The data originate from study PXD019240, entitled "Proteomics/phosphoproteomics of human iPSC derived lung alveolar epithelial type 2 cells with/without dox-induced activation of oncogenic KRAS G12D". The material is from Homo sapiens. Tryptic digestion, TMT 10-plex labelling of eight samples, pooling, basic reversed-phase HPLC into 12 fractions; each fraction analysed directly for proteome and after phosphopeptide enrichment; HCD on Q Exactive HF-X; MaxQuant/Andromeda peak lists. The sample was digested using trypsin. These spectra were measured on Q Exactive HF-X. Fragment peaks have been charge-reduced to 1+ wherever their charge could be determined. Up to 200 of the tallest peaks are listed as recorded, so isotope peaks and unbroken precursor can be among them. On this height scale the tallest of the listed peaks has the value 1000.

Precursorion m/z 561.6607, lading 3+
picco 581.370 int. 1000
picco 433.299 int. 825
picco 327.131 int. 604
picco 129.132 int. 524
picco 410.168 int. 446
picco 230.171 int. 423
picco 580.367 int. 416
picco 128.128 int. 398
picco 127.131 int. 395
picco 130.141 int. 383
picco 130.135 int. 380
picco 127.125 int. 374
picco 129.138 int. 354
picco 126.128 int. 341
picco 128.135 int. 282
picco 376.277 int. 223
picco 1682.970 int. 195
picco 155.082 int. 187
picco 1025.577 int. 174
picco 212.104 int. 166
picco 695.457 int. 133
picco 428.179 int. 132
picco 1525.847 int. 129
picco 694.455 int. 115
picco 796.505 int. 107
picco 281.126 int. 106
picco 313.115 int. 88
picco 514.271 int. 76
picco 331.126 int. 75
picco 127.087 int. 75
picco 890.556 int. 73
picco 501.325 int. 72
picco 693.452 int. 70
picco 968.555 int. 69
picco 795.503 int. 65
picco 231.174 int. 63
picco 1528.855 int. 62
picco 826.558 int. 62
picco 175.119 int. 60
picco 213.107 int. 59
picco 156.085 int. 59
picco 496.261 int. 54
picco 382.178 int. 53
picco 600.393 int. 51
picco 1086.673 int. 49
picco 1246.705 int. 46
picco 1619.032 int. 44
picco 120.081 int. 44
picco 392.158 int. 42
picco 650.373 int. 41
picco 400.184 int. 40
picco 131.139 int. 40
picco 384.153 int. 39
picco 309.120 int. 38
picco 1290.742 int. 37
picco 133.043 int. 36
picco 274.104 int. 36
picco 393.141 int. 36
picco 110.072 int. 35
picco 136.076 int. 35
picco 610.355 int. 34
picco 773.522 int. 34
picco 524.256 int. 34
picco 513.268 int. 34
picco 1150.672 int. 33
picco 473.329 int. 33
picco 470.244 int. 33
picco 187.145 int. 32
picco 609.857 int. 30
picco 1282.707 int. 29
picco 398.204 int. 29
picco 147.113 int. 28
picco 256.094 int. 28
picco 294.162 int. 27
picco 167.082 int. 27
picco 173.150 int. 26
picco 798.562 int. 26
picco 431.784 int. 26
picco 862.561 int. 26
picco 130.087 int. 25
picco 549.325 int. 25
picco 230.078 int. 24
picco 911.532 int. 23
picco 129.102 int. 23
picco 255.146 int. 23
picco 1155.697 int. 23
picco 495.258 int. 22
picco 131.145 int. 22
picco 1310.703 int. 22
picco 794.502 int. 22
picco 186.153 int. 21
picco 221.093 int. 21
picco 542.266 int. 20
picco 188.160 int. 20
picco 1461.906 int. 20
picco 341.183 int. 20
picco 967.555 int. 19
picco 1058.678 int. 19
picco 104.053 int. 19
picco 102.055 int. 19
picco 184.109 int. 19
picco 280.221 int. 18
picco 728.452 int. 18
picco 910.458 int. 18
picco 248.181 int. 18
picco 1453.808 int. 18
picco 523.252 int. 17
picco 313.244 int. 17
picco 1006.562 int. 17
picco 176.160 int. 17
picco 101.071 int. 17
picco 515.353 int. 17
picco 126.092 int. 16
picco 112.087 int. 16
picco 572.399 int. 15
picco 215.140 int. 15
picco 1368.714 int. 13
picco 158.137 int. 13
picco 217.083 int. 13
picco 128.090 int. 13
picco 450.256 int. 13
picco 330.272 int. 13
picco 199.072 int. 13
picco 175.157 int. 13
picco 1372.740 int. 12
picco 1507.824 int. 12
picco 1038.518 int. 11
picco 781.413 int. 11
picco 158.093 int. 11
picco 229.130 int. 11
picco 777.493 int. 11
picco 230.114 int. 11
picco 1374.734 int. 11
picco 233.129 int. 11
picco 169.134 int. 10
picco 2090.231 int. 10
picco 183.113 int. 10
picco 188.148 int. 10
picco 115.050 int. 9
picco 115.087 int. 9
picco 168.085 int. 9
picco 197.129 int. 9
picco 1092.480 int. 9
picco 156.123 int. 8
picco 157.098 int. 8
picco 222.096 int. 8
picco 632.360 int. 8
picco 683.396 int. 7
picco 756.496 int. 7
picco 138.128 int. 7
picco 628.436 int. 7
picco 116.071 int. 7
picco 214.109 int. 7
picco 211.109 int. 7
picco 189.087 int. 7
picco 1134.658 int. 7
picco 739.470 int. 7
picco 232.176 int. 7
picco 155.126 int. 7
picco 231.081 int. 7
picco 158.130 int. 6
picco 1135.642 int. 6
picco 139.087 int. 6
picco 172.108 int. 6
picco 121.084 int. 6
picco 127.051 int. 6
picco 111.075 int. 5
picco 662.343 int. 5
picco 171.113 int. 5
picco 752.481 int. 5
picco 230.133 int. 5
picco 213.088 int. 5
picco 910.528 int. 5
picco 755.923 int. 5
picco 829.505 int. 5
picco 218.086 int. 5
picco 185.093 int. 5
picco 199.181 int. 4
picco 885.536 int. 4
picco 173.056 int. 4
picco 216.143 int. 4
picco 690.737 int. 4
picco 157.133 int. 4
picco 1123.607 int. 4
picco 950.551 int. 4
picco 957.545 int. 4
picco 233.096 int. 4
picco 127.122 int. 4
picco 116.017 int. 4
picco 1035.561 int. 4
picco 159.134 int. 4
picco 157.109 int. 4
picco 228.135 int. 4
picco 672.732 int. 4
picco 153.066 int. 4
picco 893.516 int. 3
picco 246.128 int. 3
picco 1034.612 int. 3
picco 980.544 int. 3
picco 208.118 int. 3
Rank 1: (tmt)-YGVTMEQIK(tmt)R
Reliability: 0.90
Modifications: a TMT 6/10/11-plex tag on the N-terminus and a TMT 6/10/11-plex tag on K9 | Monoisotopic mass: 1681.9591 Da | Precursor mass error: +0.7 ppm | Explained intensity: 37% | Cleavages seen: 8 of 9 | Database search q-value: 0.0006 | Neutral mass: 1681.960 Da
Identified fragments:
- y1, 175.119
- y4, 773.522
- y7, 1134.658
- y9, 1290.742
- b2, 450.256
- b3, 549.325
- b4, 650.373
- b5, 781.413
- b6, 910.458
- b7, 1038.518
- y1-H2O, 157.109
- y1-NH3, 158.093
- y2-NH3, 515.353
- y3-NH3, 628.436
- y4-NH3, 756.496
- y5-NH3, 885.536
- b4-H2O, 632.360
- precursor, 1682.970
- immonium Q, 101.071
- immonium E, 102.055
- immonium M, 104.053
- immonium R-NH3, 112.087
- immonium Y, 136.076
- whole tag, 230.171
- reporter, 126.128
- reporter, 127.122
- reporter, 127.125
- reporter, 127.131
- reporter, 128.128
- reporter, 128.135
- reporter, 129.132
- reporter, 129.138
- reporter, 130.135
- reporter, 130.141
- reporter, 131.139
- reporter, 131.145
- whole tag+i, 231.174
- whole tag+2i, 232.176